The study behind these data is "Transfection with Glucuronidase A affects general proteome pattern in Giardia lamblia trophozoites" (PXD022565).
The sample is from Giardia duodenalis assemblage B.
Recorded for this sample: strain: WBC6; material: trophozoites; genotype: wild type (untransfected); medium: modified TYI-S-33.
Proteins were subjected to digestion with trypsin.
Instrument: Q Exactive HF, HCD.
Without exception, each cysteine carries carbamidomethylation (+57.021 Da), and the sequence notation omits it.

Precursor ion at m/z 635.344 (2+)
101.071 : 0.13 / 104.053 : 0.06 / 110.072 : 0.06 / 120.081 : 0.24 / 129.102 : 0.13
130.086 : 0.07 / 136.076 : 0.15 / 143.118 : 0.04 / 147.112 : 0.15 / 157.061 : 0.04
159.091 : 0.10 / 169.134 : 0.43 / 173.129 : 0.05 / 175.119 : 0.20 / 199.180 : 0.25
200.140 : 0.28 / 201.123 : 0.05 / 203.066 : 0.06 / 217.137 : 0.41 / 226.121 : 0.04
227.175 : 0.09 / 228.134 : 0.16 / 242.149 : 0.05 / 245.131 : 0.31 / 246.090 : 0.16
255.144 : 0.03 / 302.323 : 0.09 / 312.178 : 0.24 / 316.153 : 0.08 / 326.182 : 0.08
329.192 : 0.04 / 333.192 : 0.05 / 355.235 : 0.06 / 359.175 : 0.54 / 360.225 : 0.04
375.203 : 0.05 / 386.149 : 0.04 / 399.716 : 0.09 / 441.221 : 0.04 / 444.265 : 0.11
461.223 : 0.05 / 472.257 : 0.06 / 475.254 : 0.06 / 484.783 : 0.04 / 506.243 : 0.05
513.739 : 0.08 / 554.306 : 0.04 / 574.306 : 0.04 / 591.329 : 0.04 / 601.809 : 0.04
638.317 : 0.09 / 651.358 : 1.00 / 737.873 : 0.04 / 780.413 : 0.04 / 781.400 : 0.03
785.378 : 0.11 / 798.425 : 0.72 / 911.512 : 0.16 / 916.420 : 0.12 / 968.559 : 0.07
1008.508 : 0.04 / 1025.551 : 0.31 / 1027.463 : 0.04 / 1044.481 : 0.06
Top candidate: LMNIFPLEHR [99%]
Molecular formula: C58H92N16O14S; From protein: Kinase/ NEK / Serine/threonine protein kinase (QR46_4803, A0A132NME0); Location: 167-176; Taxon: Giardia duodenalis; Stretches of unproven order: L1-M2
Fragment matches: immonium M 104.053 | immonium H 110.072 | immonium F 120.081 | y1 175.119 | int. NI-CO 200.140 | a2 217.137 | int. NI 228.134 | b2 245.131 | int. MN 246.090 | y2 312.178 | y5++ 326.182 | b3 359.175 | int. NIF 375.203 | y6++ 399.716 | y3 441.221 | a4 444.265 | b4 472.257 | int. MNIF 506.243 | y4 554.306 | y5 651.358 | y6-H2O 780.413 | y6-NH3 781.400 | y6 798.425 | y7 911.512 | y8 1025.551
Probable second peptide in the scan: LLQMFYDNVK (2+), giving y1 147.112 | b2 227.175 | b3 355.235 | y3 360.225 | y4 475.254 | y5 638.317 | y6 785.378 | y7 916.420 | y8 1044.481